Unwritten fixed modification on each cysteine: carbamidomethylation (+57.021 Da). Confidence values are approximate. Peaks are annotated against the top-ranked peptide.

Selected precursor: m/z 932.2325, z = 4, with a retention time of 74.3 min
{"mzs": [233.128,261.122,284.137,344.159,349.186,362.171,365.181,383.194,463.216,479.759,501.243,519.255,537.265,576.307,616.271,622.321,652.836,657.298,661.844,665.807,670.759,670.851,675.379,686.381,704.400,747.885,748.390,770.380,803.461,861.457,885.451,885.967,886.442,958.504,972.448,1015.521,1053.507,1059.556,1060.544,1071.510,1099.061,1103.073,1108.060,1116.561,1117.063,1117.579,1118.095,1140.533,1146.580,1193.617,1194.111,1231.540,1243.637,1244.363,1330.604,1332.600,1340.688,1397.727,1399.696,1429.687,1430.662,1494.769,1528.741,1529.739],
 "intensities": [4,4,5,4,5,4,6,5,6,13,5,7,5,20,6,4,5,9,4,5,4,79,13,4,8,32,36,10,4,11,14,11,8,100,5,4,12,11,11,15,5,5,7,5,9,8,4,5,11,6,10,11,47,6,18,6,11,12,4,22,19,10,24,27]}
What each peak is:
y5: 576.307
y6 +V: 675.379
y7 +W: 861.457
y8 +P: 958.504
y8^2+: 479.759
y9 +T: 1059.556
y10 +S: 1146.580
y11 +P: 1243.637
y11^2+: 622.321
y12 +P: 1340.688
y12^2+: 670.851
y13 +G: 1397.727
y14 +P: 1494.769
y14^2+: 747.885
b6: 657.298
b7 +I: 770.380
b9 +DS: 972.448
b10 +V: 1071.510
b11 +C: 1231.540
b11^2+: 616.271
b12 +V: 1330.604
b12^2+: 665.807
b13 +V: 1429.687
b14 +V: 1528.741
b16^2+ +KL: 885.451
b18^2+ +PY: 1015.521
b20^2+ +TT: 1116.561
b22^2+ +PG: 1193.617
y12-18^2+: 661.844
b10-18: 1053.507
b20-17^2+: 1108.060
int PY-28: 233.128
int PY: 261.122
int PW: 284.137
int PYT-18: 344.159
int PGPP: 349.186
int PYT: 362.171
int PPST: 383.194
int PYTT: 463.216
int PGPPST: 537.265
y14^2+ isotope: 748.390
b20^2+ isotope: 1117.063
b22^2+ isotope: 1194.111
b14 isotope: 1529.739
Suggested sequence: FGISDHIDSVCVVVKLPYTTPGPPSTPWVSNVTR
Reliability: 99%
Next best: nothing close
Intensity explained: 83%
Backbone bonds with an ion: 20 of 33
From protein: Titin (Ttn, A2ASS6)
Protein positions: 28439-28472
Species: Mus musculus
Order not shown by the fragments: F1-H6, D8-S9, K15-L16, P17-Y18, S30-R34

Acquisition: Sampled organism(s): Mus musculus. Tibialis anterior muscles pooled per group (3-6 mice), proteins extracted and trypsin digested, diGly (K-ε-GG) peptides enriched with the PTMScan Ubiquitin Remnant Motif kit, LC-MS/MS on Orbitrap Fusion Lumos. Conditions of this sample: material: tibialis anterior muscle (pooled); extract: diGly (K-ε-GG) ubiquitin remnant peptide enrichment. Digestion protease: trypsin. Acquisition: HCD on Orbitrap Fusion Lumos.